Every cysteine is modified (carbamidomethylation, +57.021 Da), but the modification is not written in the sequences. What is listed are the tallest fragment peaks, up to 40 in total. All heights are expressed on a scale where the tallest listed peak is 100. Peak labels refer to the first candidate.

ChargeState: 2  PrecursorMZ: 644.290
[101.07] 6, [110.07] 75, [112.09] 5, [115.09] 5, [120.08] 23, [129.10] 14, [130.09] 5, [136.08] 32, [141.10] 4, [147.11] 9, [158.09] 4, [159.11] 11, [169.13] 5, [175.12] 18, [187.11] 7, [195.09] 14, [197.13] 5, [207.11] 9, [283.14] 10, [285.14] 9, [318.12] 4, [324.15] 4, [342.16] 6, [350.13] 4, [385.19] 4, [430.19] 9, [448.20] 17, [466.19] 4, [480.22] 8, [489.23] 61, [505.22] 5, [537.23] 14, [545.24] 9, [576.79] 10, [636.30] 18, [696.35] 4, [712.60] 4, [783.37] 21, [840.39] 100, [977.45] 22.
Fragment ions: 840.39 is y7, 110.07 is imm H, 489.23 is y8++, 136.08 is imm Y, 120.08 is imm F, 977.45 is y8, 783.37 is y6, 175.12 is y1, 636.30 is y5, 448.20 is b3, 537.23 is y4, 195.09 is internal HG, 283.14 is a2, 285.14 is internal FH, 430.19 is b3-H2O, 342.16 is internal FHG, 112.09 is imm R-NH3, 505.22 is b4, 466.19 is y3, 318.12 is y2-NH3, 158.09 is y1-NH3
Likeliest peptide: YFHGFVAMCR
Match confidence: 90%
Molecular formula: C59H82N16O13S2; Bonds covered: 7 of 9; Protein: Chromodomain-helicase-DNA-binding protein 8 (CHD8, Q9HCK8); Location: 1846-1855; Organism: Homo sapiens; Order not shown by the fragments: Y1-F2, M8-C9

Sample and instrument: Material from Homo sapiens was analysed. Recorded for this sample: strain: HEK293; material: cells; fraction: 12. The protease here was trypsin. Spectra were acquired by HCD fragmentation.